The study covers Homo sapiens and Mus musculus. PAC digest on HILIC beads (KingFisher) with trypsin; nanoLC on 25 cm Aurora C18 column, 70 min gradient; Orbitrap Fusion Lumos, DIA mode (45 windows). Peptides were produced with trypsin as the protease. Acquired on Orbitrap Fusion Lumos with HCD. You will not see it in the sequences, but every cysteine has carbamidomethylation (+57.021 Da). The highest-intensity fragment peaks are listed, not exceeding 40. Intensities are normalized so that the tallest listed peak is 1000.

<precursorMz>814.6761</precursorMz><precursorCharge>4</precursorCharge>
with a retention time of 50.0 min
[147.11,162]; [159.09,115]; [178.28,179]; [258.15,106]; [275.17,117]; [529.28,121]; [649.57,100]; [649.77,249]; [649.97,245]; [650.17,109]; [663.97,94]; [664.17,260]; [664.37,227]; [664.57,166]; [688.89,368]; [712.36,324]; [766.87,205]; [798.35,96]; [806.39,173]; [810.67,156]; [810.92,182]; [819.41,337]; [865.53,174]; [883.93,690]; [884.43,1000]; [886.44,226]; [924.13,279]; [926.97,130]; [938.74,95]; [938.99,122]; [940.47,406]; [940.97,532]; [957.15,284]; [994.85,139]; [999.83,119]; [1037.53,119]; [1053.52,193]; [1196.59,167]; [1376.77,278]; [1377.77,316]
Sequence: RGPGQERLYPPGDVDEIPEWVHQLVIQK - 90%
PTMs: none
Formula: C147H227N41O43
Matched intensity: 56%
Bonds covered: 9 of 27
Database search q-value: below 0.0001
Protein match: RNA demethylase ALKBH5 (ALKBH5, Q6P6C2)
Location: 148-175
Organism: Homo sapiens
Observed mass: 3254.675 Da
Order taken from the database: R1-Y9, P10-D13, V14-D15, P18-E19, W20-V21, H22-I26
Assigned peaks:
m/z 147.11: y1
m/z 159.09: imm W
m/z 258.15: y2-NH3
m/z 275.17: y2
m/z 529.28: b9²⁺
m/z 688.89: y11²⁺
m/z 712.36: b13²⁺
m/z 819.41: b15²⁺
m/z 865.53: y7
m/z 883.93: b16²⁺
m/z 884.43: b16²⁺ iso1
m/z 940.47: b17²⁺
m/z 940.97: b17²⁺ iso1
m/z 1053.52: b19²⁺
m/z 1376.77: y11
m/z 1377.77: y11 iso1